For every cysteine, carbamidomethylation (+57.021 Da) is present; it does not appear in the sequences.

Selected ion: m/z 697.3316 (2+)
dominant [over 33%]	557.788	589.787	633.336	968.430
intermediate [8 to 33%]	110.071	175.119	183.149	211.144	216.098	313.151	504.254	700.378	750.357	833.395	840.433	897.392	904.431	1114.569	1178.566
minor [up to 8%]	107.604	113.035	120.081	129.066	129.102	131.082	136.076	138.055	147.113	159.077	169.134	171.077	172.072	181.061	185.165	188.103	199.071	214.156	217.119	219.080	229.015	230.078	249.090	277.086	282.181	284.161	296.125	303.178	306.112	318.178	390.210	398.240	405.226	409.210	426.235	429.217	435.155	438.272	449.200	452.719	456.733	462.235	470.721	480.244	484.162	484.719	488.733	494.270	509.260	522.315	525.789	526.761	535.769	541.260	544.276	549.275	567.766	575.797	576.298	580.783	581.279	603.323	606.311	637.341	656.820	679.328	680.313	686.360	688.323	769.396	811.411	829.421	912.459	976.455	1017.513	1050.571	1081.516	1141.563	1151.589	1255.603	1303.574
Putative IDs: {"TNPIAM(+15.99)M(+15.99)VNSGAR": "firm"}
Modifications: oxidation on M6 and oxidation on M7 | Error: -0.2 ppm | Cleavages seen: 10 of 12 | From protein: DNA-directed RNA polymerase subunit beta' (rpoC, A0ABY3GSF2) | Position in protein: 791-803 | Taxon: Streptomyces albidoflavus | Precursor neutral mass: 1392.649 Da | Order taken from the database: T1-N2, G11-A12
Peak annotations: 175.119 is y1, 303.178 is y3, 390.210 is y4, 504.254 is y5, 603.323 is y6, 750.357 is y7, 897.392 is y8, 449.200 is y8^2, 968.430 is y9, 484.719 is y9^2, 1081.516 is y10, 541.260 is y10^2, 1178.566 is y11, 589.787 is y11^2, 216.098 is b2, 313.151 is b3, 426.235 is b4, 686.360 is y7-64, 833.395 is y8-64, 904.431 is y9-64, 452.719 is y9-64^2, 1017.513 is y10-64, 509.260 is y10-64^2, 1114.569 is y11-64, 557.788 is y11-64^2, 580.783 is y11-18^2, 581.279 is y11-17^2, 199.071 is b2-17, 296.125 is b3-17, 409.210 is b4-17, 480.244 is b5-17, 188.103 is a2, 398.240 is a4, 688.323 is p-18^2, 282.181 is internal-PIA, 429.217 is internal-PIAM(+15.99)

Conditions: The proteins underwent trypsin digestion. Data were collected with HCD fragmentation on Orbitrap Exploris 480.